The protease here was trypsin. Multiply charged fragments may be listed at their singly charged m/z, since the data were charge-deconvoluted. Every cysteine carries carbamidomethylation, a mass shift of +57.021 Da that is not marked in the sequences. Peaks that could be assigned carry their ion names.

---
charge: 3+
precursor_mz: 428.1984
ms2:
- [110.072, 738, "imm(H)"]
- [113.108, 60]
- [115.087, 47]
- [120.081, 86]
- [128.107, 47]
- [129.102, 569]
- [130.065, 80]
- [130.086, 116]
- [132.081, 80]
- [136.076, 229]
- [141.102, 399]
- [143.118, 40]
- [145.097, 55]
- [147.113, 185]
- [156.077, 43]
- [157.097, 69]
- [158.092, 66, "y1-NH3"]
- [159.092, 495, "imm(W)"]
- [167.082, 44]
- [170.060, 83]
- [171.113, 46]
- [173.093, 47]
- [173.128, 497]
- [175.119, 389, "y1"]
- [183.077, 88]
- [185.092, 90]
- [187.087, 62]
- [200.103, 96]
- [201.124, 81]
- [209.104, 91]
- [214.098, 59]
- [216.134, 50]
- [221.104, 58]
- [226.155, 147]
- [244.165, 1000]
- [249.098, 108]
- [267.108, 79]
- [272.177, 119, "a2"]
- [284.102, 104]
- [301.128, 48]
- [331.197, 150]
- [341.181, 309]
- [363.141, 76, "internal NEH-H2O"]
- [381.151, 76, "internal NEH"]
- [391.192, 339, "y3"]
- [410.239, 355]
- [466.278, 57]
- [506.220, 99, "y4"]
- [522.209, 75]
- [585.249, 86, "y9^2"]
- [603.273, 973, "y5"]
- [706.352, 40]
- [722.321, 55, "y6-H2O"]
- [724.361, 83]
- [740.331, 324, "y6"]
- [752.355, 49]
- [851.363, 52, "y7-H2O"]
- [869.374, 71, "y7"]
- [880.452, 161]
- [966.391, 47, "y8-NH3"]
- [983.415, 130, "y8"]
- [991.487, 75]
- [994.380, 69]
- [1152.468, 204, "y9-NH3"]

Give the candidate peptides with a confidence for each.
IWNEHPDSER
Certainty: 0.99